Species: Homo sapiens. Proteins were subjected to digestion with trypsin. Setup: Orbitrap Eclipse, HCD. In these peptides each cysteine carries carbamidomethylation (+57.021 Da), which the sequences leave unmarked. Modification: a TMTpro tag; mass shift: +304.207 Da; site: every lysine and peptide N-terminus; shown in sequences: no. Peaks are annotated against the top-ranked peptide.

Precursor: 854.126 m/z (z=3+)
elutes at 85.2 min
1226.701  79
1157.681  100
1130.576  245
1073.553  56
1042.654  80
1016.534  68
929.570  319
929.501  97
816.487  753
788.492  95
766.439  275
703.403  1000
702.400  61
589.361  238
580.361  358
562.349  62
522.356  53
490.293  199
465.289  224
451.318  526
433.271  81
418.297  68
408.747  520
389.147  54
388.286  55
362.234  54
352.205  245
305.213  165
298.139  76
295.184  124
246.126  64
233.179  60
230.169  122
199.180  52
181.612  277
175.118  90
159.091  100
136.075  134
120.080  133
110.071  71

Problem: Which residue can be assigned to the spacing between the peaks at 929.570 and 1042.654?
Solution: The observed gap, 113.084, agrees with the residue mass of leucine or isoleucine (L/I), 113.084.

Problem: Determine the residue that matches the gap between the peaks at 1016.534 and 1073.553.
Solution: Subtraction gives 57.019, which matches the residue mass of glycine (G) (57.021).

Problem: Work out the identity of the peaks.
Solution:
imm. Y	136.075
imm. W	159.091
intact tag	305.213
b1	362.234
internal-LDC	389.147
b2	433.271
y1	451.318
b3	490.293
y2-H2O	562.349
y2	580.361
b4	589.361
b5	703.403
y3	766.439
a6	788.492
b6	816.487
y4	929.501
b7	929.570
y5	1016.534
b8	1042.654
y6	1073.553
y7	1130.576
b9	1157.681

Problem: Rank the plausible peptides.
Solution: GAGVNLILDCIGGSYWEK, 99%

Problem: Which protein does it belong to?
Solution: Quinone oxidoreductase PIG3 (TP53I3, Q53FA7), residues 207 to 224.

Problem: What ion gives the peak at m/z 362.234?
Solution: m/z 362.234 is due to b1, that is, the first residue (G), charge 1+.

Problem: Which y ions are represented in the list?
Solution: y1, y2, y3, y4, y5, y6 and y7.

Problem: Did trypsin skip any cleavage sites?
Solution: Zero.